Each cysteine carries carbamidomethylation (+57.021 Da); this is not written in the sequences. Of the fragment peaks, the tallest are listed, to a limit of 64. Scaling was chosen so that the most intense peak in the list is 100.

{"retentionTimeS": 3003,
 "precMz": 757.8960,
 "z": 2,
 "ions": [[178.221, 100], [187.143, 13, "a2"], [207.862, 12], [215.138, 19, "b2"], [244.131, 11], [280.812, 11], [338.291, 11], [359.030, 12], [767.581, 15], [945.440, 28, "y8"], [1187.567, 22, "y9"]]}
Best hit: TIIK[+114.0429]SGDQTFYK
Est. probability: 90%
Competing matches: none found
Modified residues: a diglycine remnant of ubiquitin on K4
Calculated mass: 1513.7777 Da
Share of listed intensity explained: 32%
Bond coverage: 3 of 11
From protein: Programmed cell death protein 2-like (PDCD2L, Q9BRP1)
Taxon: Homo sapiens
Stretches of unproven order: T1-I2, S5-K12

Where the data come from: Organism of origin: Homo sapiens. Sample conditions: strain: HEK293T; material: cells; genotype: mysterin RING finger and RZ finger mutant (H4014N/H4509A) overexpression; extract: K-ε-GG ubiquitin remnant peptide enrichment. Digestion was done with trypsin. Instrument: Orbitrap Fusion Lumos (fragmentation by HCD).